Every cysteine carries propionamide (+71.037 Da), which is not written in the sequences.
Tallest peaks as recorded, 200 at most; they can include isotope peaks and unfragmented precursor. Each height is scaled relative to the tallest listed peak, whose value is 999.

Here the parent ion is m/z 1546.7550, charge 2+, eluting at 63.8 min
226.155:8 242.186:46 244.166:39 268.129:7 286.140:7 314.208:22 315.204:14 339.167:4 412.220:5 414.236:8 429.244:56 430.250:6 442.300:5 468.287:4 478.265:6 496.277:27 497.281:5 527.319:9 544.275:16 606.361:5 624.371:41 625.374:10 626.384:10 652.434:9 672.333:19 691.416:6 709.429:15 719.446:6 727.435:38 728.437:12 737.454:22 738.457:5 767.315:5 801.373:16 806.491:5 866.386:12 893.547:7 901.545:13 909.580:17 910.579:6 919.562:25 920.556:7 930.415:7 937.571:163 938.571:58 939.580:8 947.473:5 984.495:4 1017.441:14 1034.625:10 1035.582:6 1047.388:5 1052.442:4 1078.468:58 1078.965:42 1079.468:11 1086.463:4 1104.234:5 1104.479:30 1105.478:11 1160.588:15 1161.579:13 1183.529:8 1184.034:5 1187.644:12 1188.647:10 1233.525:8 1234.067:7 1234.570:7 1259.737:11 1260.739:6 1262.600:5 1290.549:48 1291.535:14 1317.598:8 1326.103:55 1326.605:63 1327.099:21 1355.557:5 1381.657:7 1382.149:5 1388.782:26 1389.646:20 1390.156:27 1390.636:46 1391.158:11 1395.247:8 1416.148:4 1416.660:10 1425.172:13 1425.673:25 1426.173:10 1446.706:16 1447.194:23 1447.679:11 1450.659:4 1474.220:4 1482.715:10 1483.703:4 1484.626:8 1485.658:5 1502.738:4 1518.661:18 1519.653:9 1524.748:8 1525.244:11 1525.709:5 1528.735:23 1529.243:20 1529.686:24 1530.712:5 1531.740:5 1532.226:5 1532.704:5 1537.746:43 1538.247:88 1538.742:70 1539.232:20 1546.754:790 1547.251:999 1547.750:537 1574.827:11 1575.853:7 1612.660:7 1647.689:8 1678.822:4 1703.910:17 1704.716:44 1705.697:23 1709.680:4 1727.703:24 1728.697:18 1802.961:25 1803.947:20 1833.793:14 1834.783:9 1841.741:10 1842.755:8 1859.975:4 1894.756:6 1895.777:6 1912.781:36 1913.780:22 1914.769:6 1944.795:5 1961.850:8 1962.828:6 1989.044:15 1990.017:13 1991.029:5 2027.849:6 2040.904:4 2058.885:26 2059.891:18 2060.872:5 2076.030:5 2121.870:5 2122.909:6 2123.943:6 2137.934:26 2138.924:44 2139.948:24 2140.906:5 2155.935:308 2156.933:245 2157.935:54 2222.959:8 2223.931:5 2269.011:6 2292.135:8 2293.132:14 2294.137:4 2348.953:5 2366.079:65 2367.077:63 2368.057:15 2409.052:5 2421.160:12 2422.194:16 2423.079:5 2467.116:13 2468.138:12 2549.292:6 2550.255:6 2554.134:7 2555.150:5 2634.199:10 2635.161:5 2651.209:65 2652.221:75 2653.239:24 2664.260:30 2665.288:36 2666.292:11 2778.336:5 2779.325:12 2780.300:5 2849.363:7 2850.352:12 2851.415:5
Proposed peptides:
1. SILKPSTPIPPQEGEEVGESSEEQDNAPK (near certain)
Mods: none; Formula: C131H210N34O52; Monoisotopic mass: 3091.4833 Da; Explained intensity: 84%; Bond coverage: 26 of 28; From protein: Tight junction protein 2 (TJP2, Q9UDY2); Protein positions: 1048-1076; Neutral mass: 3091.495 Da; Order taken from the database: S1-I2, P28-K29
Fragment matches: y2-H2O (226.155); int LK (242.186); y2 (244.166); int PST-H2O (268.129); int PST (286.140); b3 (314.208); y3 (315.204); y4-NH3 (412.220); int KPST (414.236); y4 (429.244); y4 isotope (430.250); b4 (442.300); int PSTPI (496.277); int PSTPI isotope (497.281); y5 (544.275); y6 (672.333); b7-H2O (709.429); b7 (727.435); b7 isotope (728.437); y7 (801.373); b8-H2O (806.491); a9 (909.580); a9 isotope (910.579); b9-H2O (919.562); y8 (930.415); b9 (937.571); b9 isotope (938.571); b9 2nd isotope (939.580); y9 (1017.441); b10 (1034.625); y20(2+) (1078.468); y20(2+) isotope (1078.965); y20(2+) 2nd isotope (1079.468); y10-H2O (1086.463); y10 (1104.479); y10 isotope (1105.478); y22(2+) (1183.529); y22(2+) isotope (1184.034); y11 (1233.525); y23(2+) (1234.067); y23(2+) isotope (1234.570); b12 (1259.737); b12 isotope (1260.739); y12 (1290.549); y25-NH3(2+) (1317.598); y25(2+) (1326.103); y25(2+) isotope (1326.605); y25(2+) 2nd isotope (1327.099); y26-NH3(2+) (1381.657); y26-NH3(2+) isotope (1382.149); b13 (1388.782); b26(2+) (1389.646); b26(2+) isotope (1390.156); b27-H2O(2+) (1416.148); b27-NH3(2+) (1416.660); b27(2+) (1425.172); b27(2+) isotope (1425.673); b27(2+) 2nd isotope (1426.173); y27(2+) (1446.706); y14 (1518.661); y14 isotope (1519.653); precursor-H2O(2+) (1537.746); precursor-H2O(2+) isotope (1538.247); precursor-H2O(2+) 2nd isotope (1538.742); precursor-H2O(2+) 3rd isotope (1539.232); precursor(2+) (1546.754); precursor(2+) isotope (1547.251); precursor(2+) 2nd isotope (1547.750); b15 (1574.827); y15 (1647.689); b16 (1703.910); y16 (1704.716); b17 (1802.961); y17 (1833.793); y17 isotope (1834.783); b18 (1859.975); y18-NH3 (1944.795); y18 (1961.850); b19 (1989.044); y19-H2O (2040.904); y19 (2058.885); y19 isotope (2059.891); b20 (2076.030); y20-H2O (2137.934); y20-NH3 (2138.924); y20 (2155.935); y20 isotope (2156.933); y20 2nd isotope (2157.935); y21 (2269.011); b22 (2292.135); b22 isotope (2293.132); b22 2nd isotope (2294.137); y22 (2366.079); y22 isotope (2367.077); b23 (2421.160); y23 (2467.116); y23 isotope (2468.138); y24 (2554.134); y24 isotope (2555.150); y25-NH3 (2634.199); y25 (2651.209); y25 isotope (2652.221); y25 2nd isotope (2653.239); b25 (2664.260); b26 (2778.336); y26 (2779.325); b27 (2849.363); b27 isotope (2850.352)

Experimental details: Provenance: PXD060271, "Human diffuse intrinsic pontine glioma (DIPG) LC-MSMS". Species of origin: Homo sapiens. Digestion: trypsin. The mass spectrometer used was Q Exactive HF, with HCD as the fragmentation method.